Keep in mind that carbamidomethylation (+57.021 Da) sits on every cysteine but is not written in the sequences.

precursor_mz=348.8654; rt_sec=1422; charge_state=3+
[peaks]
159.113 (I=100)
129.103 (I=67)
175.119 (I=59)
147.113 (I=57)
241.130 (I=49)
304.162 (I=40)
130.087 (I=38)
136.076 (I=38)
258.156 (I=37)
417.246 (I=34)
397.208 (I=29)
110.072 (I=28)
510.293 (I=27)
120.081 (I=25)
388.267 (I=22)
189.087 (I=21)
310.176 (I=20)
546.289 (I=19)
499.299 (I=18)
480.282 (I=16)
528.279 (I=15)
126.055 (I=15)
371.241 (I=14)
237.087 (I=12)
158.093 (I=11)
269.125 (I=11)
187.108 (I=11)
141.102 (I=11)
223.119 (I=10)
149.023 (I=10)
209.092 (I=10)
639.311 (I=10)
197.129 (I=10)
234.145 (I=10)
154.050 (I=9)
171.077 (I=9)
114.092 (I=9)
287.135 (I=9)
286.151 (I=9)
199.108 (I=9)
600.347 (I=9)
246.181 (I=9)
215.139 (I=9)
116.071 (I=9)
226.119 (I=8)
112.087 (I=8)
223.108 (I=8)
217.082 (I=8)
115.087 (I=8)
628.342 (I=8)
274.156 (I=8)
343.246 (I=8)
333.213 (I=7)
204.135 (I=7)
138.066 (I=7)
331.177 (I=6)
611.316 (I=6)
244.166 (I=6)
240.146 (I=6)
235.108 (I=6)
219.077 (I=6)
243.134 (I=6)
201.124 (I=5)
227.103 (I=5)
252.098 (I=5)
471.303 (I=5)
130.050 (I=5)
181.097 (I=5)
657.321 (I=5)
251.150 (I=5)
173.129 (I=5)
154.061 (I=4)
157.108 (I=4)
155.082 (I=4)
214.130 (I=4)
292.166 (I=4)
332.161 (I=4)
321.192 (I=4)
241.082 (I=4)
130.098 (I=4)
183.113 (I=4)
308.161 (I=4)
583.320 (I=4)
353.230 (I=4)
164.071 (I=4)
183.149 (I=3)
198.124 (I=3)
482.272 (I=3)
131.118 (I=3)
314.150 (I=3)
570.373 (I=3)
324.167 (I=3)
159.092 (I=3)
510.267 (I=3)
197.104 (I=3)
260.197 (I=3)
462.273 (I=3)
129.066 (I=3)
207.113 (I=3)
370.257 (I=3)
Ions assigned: 175.119 y1, 304.162 y2, 417.246 y3, 546.289 y4, 258.156 b2, 371.241 b3, 499.299 b4, 628.342 b5, 157.108 y1-H2O, 158.093 y1-NH3, 286.151 y2-H2O, 287.135 y2-NH3, 528.279 y4-H2O, 657.321 y5-NH3, 240.146 b2-H2O, 241.130 b2-NH3, 353.230 b3-H2O, 482.272 b4-NH3, 611.316 b5-NH3, 343.246 a3, 471.303 a4, 600.347 a5, 112.087 imm. R-NH3
Proposed peptide: TRLQELER - 99%
Calculated mass: 1043.5724 Da | Explained intensity: 30% | Bonds covered: 6 of 7 | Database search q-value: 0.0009 | Measured neutral mass: 1043.574 Da

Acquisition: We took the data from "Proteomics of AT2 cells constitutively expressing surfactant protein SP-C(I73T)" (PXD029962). Source species: Mus musculus. Experimental condition: strain: C57BL/6J; material: isolated lung alveolar type 2 cells; genotype: wild type (WT/CreERT). enzyme=trypsin. Which instrument and fragmentation? Q Exactive HF and HCD.